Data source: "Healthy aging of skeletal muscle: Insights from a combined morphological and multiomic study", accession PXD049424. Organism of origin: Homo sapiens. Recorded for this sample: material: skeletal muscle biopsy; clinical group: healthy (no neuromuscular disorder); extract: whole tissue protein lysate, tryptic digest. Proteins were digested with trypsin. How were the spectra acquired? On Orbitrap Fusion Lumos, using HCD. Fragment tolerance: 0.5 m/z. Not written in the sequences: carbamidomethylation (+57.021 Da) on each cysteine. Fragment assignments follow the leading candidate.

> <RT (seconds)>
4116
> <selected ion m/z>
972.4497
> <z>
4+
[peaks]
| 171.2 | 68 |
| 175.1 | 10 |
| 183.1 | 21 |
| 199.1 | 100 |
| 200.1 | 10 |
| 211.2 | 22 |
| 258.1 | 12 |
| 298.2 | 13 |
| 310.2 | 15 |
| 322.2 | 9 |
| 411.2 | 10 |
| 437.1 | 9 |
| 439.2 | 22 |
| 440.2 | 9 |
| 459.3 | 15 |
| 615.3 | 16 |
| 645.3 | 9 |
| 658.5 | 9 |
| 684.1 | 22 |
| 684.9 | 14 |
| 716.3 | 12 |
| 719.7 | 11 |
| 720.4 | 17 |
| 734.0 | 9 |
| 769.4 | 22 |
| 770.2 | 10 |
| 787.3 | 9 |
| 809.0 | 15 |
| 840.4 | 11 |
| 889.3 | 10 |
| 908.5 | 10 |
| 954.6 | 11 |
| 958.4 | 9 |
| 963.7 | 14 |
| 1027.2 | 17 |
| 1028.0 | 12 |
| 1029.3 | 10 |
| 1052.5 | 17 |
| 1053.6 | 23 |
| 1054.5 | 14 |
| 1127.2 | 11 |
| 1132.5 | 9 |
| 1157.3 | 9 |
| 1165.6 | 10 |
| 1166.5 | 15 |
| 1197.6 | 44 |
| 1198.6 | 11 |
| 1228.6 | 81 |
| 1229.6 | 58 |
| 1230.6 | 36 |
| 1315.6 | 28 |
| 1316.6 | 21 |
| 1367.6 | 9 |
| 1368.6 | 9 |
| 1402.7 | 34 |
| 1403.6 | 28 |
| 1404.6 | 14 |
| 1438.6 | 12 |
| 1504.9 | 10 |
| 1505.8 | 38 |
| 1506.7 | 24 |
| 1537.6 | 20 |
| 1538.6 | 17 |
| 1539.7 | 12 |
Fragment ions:
y_1 175.1
y_2 322.2
y_3 459.3
y_4 645.3
y_5 716.3
y_6 787.3
y_10 1228.6
y_11 1315.6
y_11++ 658.5
y_12 1402.7
y_14++ 809.0
b_2 199.1
b_3 298.2
y_6-H2O 769.4
a_2 171.2
y_17++ or y_26+++ 1027.2
b_20-H2O++ or y_29+++ 1127.2
y_31+++ or y_21++ 1197.6
y_10 13C 1229.6
y_11 13C 1316.6
y_12 13C 1403.6
Ranked matches: {"VVVPLAETHCEEQGDAVFECTLSSPCPSAAWHFR": "99%"}
Modifications: only the fixed ones
Precursor mass error: +3.8 ppm
Share of listed intensity explained: 50%
Bonds covered: 12 of 33
Protein match: Immunoglobulin-like and fibronectin type III domain-containing protein 1 (IGFN1, Q86VF2)
Organism: Homo sapiens
Residues whose order the peaks leave open: P4-C20, T21-L22, P25-S28